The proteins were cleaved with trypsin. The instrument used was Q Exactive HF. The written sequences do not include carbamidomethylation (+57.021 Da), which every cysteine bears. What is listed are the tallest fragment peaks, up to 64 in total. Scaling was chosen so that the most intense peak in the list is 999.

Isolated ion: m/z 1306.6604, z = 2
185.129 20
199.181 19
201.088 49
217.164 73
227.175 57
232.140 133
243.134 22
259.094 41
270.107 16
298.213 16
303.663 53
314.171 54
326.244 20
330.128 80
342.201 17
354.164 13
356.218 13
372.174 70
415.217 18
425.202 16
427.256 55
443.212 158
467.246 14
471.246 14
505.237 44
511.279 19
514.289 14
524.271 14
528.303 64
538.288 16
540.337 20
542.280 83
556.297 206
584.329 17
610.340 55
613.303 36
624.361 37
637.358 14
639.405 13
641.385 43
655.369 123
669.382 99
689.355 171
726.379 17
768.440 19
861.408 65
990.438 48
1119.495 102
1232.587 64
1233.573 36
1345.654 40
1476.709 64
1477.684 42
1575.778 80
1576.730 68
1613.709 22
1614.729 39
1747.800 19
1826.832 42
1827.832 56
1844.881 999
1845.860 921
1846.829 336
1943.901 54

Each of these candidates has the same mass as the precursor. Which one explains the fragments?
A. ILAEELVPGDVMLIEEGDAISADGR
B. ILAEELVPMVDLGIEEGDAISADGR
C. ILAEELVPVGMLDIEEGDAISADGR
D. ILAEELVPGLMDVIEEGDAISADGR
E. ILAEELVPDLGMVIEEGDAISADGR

A, sequence ILAEELVPGDVMLIEEGDAISADGR. The matched b and y ions number 19 for A, 16 for B, 16 for C, 16 for D and 16 for E.

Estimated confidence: very high
Fragment ions: int. LA at 185.129 | a2 at 199.181 | int. AE at 201.088 | b2 at 227.175 | y2 at 232.140 | int. EL at 243.134 | int. EE at 259.094 | int. PGD at 270.107 | b3 at 298.213 | int. LAE at 314.171 | int. AEE at 330.128 | int. ELV at 342.201 | int. EEL-H2O at 354.164 | int. LIE at 356.218 | int. EEL at 372.174 | b4 at 427.256 | int. LAEE at 443.212 | int. EELV at 471.246 | y5 at 505.237 | a5 at 528.303 | b5-H2O at 538.288 | b5 at 556.297 | int. PGDVML at 613.303 | a6 at 641.385 | b6 at 669.382 | y7 at 689.355 | b7 at 768.440 | y9 at 861.408 | y10 at 990.438 | y11 at 1119.495 | y12 at 1232.587 | y13 at 1345.654 | y14 at 1476.709 | y15 at 1575.778 | y17 at 1747.800 | y18-H2O at 1826.832 | y18-NH3 at 1827.832 | y18 at 1844.881 | y19 at 1943.901